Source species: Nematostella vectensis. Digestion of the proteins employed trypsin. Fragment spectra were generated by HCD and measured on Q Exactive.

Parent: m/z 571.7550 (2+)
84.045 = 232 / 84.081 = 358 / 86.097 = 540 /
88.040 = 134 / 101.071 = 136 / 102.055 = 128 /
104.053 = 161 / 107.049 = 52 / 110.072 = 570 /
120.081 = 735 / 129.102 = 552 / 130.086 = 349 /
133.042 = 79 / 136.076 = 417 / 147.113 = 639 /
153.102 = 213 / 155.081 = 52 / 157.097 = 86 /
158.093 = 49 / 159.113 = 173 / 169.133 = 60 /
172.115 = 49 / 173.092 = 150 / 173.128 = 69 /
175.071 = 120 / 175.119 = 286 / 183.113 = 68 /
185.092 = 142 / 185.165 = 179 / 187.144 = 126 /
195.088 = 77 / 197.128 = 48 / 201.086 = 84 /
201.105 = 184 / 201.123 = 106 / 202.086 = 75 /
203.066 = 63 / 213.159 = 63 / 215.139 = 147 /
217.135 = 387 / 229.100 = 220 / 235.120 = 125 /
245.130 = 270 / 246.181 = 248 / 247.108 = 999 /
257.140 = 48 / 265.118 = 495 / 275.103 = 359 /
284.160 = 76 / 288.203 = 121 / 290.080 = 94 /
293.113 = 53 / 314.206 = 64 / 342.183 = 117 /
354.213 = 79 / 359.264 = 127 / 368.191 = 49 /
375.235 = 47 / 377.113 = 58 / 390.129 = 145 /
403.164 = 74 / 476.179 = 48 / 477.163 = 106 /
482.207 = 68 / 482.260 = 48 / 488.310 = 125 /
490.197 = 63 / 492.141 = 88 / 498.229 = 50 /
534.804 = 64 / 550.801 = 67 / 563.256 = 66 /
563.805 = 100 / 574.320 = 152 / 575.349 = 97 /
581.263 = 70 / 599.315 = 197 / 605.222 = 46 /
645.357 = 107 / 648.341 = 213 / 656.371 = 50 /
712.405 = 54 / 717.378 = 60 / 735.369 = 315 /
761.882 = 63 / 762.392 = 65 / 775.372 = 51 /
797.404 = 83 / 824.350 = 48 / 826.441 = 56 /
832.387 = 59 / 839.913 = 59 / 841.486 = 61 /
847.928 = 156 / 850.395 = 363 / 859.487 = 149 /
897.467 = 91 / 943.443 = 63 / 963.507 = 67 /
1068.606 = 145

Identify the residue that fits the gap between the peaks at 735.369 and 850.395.
With a residue mass of 115.027, aspartate (D) matches the gap of 115.026.

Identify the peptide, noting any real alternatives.
1. EYDSC[+57.0215]ELVK - very high, 99%

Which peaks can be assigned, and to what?
147.11 [y_1], 246.18 [y_2], 359.26 [y_3], 488.31 [y_4], 648.34 [y_5], 735.37 [y_6], 368.19 [y_6²⁺], 850.40 [y_7], 293.11 [b_2], 129.10 [y_1-H2O], 130.09 [y_1-NH3], 832.39 [y_7-H2O], 498.23 [y_8-H2O²⁺], 275.10 [b_2-H2O], 390.13 [b_3-H2O], 477.16 [b_4-H2O], 102.06 [a_1], 265.12 [a_2], 377.11 [internal-SC[+57.0215]E], 403.16 [internal-C[+57.0215]EL], 490.20 [internal-SC[+57.0215]EL], 492.14 [internal-DSC[+57.0215]E], 84.05 [imm E-H2O], 84.08 [imm K-NH3], 86.10 [imm L/I], 88.04 [imm D], 133.04 [imm C(cam)], 136.08 [imm Y]

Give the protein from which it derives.
S-formylglutathione hydrolase (NEMVEDRAFT_v1g243067, A7S5U3), residues 201 to 209.

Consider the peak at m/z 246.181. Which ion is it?
m/z 246.181 corresponds to y_2, i.e. the last 2 residues (VK), charge 1+.